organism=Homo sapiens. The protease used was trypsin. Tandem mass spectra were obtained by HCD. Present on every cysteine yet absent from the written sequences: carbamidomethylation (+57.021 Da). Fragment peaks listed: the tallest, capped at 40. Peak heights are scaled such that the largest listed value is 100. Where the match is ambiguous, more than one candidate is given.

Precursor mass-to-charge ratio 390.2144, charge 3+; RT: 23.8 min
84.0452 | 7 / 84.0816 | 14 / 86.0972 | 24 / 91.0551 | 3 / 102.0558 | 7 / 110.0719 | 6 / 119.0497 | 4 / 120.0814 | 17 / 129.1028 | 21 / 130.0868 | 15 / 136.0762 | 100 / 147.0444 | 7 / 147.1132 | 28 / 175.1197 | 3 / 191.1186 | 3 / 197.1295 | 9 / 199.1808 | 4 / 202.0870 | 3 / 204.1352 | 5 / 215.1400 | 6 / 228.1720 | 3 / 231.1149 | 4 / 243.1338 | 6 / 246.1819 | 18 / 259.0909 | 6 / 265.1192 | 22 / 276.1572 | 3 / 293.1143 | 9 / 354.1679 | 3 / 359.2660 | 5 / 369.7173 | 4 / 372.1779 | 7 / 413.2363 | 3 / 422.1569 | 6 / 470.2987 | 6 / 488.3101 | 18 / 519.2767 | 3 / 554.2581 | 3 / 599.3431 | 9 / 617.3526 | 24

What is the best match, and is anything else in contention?
ELTSHQGVLGK, probability 0.99

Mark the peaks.
84.0452 immonium E-H2O; 84.0816 immonium K-NH3; 86.0972 immonium L/I; 102.0558 a_1; 110.0719 immonium H; 129.1028 y_1-H2O; 130.0868 y_1-NH3; 147.1132 y_1; 204.1352 y_2; 215.1400 a_2; 243.1338 b_2; 369.7173 y_7^2; 413.2363 y_8^2

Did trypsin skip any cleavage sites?
It has none.

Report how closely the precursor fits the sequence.
The error is -2.9 ppm relative to the theoretical m/z of 390.2155.

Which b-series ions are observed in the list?
b2.

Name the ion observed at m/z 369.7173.
m/z 369.7173, ion y_7^2, the last 7 residues (HQGVLGK), charge 2+.